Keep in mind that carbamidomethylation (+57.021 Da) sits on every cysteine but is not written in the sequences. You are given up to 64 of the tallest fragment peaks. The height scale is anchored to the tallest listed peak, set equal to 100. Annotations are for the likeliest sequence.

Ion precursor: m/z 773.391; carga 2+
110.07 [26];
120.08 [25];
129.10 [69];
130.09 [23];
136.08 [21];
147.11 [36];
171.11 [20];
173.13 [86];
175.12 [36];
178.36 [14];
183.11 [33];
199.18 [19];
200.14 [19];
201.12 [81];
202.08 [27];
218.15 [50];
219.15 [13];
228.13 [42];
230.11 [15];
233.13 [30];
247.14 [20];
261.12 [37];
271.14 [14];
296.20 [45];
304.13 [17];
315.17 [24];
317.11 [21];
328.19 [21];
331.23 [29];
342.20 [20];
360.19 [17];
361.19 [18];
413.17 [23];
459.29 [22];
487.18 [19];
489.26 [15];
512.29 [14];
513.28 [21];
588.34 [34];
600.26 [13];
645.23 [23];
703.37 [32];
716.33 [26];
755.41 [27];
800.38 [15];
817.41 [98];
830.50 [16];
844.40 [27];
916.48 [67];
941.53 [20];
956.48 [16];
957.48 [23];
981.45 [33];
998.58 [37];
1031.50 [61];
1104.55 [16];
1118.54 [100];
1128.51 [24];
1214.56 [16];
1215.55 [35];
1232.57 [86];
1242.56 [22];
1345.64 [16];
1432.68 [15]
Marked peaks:
129.10	y1-H2O
130.09	y1-NH3
147.11	y1
173.13	a2
183.11	b2-H2O
200.14	y2-H2O
201.12	b2
202.08	int. NS
218.15	y2
228.13	int. LN
296.20	b3-H2O
315.17	int. SLN
317.11	int. NSD
331.23	y3
459.29	y4
487.18	int. NDEQ
588.34	y5
703.37	y6
800.38	y7-NH3
817.41	y7
916.48	y8
1031.50	y9
1118.54	y10
1214.56	y11-H2O
1215.55	b11
1232.57	y11
1432.68	y13
Interpretation: LSLNSDVNDEQIAK (almost certain)
Modified residues: none
Formula: C64H108N18O26
Calculated monoisotopic mass: 1544.7682 Da
Source protein: CAI-1 autoinducer synthase (cqsA, Q9KM65)
Protein's organism: Vibrio cholerae
Precursor neutral mass: 1544.767 Da
Order not fixed by the main ion series: none

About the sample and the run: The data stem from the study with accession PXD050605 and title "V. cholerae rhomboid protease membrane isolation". The biological material was derived from Vibrio cholerae O1 biovar El Tor str. N16961. The sample: strain: N16961; material: membrane fraction; fraction: gel band 10. The proteins underwent trypsin digestion. Instrument = Orbitrap Fusion Lumos.